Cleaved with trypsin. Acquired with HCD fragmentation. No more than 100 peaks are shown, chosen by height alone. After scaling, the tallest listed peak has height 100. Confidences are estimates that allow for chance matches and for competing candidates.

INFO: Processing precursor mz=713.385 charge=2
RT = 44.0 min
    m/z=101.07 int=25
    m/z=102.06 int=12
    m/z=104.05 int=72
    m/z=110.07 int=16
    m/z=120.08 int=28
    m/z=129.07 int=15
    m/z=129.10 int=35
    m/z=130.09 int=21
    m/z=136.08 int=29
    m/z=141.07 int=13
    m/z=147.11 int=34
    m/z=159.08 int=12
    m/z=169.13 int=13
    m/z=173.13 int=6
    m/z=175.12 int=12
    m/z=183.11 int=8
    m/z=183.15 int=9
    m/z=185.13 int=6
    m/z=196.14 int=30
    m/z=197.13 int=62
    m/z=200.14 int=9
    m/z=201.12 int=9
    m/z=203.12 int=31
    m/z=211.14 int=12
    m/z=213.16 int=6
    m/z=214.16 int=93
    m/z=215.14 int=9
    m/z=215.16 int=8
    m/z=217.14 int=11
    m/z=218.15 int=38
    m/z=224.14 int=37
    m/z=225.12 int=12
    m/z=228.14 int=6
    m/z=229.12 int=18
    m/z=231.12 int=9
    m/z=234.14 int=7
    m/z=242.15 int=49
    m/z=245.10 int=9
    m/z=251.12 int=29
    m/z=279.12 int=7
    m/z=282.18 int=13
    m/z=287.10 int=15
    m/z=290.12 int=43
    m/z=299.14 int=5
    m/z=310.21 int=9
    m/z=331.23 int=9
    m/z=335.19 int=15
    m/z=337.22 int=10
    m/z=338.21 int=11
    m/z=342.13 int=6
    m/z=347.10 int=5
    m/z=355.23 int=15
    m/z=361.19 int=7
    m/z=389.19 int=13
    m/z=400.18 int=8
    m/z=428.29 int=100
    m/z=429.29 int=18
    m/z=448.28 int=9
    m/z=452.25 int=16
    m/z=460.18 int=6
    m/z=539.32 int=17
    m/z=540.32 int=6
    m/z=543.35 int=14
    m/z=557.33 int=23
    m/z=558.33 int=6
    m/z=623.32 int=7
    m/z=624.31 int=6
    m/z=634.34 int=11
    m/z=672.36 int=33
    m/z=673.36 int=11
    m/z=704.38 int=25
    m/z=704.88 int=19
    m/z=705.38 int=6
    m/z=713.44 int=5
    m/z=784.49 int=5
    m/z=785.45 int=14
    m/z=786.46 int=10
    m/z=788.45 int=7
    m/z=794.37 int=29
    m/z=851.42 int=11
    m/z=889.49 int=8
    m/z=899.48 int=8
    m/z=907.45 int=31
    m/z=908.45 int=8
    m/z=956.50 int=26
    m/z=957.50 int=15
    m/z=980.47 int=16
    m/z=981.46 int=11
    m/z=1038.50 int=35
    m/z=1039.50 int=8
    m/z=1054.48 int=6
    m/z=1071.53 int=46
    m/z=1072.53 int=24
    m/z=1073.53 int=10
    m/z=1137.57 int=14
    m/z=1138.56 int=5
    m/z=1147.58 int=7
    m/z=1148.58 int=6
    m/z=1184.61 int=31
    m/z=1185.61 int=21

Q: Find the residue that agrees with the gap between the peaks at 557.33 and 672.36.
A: Measured gap 115.03 versus residue mass 115.03: a match to aspartate (D).

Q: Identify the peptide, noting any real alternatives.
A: QLIDGNIDEPLAK (prob. 99%)

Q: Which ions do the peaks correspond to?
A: y1 +K = 147.11; y2 +A = 218.15; y3 +L = 331.23; y4 +P = 428.29; y5 +E = 557.33; y6 +D = 672.36; y7 +I = 785.45; y8 +N = 899.48; y9 +G = 956.50; y10 +D = 1071.53; y11 +I = 1184.61; b2 +QL = 242.15; b3 +I = 355.23; y1-H2O = 129.10; y1-NH3 = 130.09; y2-H2O = 200.14; y2-NH3 = 201.12; y5-H2O = 539.32; b2-H2O = 224.14; b2-NH3 = 225.12; b3-H2O = 337.22; b3-NH3 = 338.21; b4-H2O = 452.25; b6-H2O = 623.32; b8-H2O = 851.42; b9-H2O = 980.47; b9-NH3 = 981.46; a1 = 101.07; a2 = 214.16; precursor-H2O(2+) = 704.38; internal PL-CO = 183.15; internal LA = 185.13; internal PL = 211.14; internal NI = 228.14; internal ID = 229.12; internal PLA = 282.18; internal DGN = 287.10; internal DEP = 342.13; internal IDGN = 400.18; E immonium = 102.06; a2 iso1 = 215.16; y4 iso1 = 429.29; y5-H2O iso1 = 540.32; y5 iso1 = 558.33; y6 iso1 = 673.36; precursor-H2O(2+) iso1 = 704.88; precursor-H2O(2+) iso2 = 705.38; y9 iso1 = 957.50; y10 iso1 = 1072.53; y10 iso2 = 1073.53; y11 iso1 = 1185.61

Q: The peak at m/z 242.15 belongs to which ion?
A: Assignment for m/z 242.15: b2, i.e. the first 2 residues (QL), charge 1+.